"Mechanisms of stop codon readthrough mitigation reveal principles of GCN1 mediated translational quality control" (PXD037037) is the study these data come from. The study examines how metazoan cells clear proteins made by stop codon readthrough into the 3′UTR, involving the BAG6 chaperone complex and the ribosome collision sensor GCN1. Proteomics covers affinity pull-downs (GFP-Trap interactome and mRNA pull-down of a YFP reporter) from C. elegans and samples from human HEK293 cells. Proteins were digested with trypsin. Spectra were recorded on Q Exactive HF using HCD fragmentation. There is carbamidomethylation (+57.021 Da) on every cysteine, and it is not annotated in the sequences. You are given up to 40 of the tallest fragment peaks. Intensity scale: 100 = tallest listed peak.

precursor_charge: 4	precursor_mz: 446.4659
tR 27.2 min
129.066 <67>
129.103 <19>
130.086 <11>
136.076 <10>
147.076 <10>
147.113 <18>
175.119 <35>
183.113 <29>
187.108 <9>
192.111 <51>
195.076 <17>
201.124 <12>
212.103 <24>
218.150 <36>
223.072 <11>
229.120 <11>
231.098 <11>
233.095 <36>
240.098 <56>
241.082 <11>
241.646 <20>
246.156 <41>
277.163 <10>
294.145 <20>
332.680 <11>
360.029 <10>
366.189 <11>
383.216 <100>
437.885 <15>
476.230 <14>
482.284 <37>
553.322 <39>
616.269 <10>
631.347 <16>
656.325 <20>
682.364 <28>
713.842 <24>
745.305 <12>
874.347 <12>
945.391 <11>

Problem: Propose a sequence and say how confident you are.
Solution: EQVDDRQTEEAVHAR, 99%

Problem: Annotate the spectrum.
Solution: y1 = 175.119; y3(2+) = 192.111; internal-TE = 231.098; b2-H2O = 240.098; b2-NH3 = 241.082; y4(2+) = 241.646; y2 = 246.156; y5(2+) = 277.163; y6-H2O(2+) = 332.680; y3-NH3 = 366.189; y3 = 383.216; y11(3+) = 437.885; y12(3+) = 476.230; y4 = 482.284; y5 = 553.322; y11(2+) = 656.325; y6 = 682.364; y12(2+) = 713.842

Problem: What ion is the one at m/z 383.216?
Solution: The ion observed at m/z 383.216 is y3. It represents the last 3 residues (HAR), charge 1+.

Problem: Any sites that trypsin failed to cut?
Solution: The count is 1, after R6.